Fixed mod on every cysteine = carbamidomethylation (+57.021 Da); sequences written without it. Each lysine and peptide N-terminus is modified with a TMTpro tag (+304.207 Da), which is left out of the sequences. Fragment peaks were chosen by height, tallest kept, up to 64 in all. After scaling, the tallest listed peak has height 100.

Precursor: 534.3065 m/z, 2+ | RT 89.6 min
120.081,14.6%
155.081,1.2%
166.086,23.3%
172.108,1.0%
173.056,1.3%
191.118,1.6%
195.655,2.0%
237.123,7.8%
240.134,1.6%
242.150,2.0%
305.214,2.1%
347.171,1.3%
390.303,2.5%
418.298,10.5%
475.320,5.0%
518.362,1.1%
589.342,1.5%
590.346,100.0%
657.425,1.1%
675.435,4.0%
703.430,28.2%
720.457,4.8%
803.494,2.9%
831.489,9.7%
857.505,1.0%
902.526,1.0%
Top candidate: IGDLQAF (prob. 99%)
Modifications: only the fixed ones
Formula: C43[13C]7H79N9[15N]2O14
Calculated monoisotopic mass: 1066.5984 Da
Precursor mass error: +0.1 ppm
Explained intensity: 93%
Bond coverage: 6 of 6
Neutral mass: 1066.598 Da
Specificity: one end was not made by the enzyme
Identified fragments: 590.346: b3, 703.430: b4, 166.086: y1, 120.081: imm(F), 418.298: b1, 831.489: b5, 237.123: y2, 475.320: b2, 675.435: a4, 803.494: a5, 390.303: a1, 305.214: whole tag, 242.150: internal-LQ, 347.171: y3-H2O, 173.056: internal-GD, 902.526: b6

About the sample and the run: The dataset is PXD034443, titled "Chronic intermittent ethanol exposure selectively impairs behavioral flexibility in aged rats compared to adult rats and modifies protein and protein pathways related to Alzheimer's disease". Species sampled: Rattus norvegicus. Experimental condition: material: hippocampus; time: aged (70 weeks old at start); tmt mix: ethanol gavage and water gavage rats; fraction: 1. The protein sample was treated with trypsin for digestion. Data acquired on Q Exactive HF.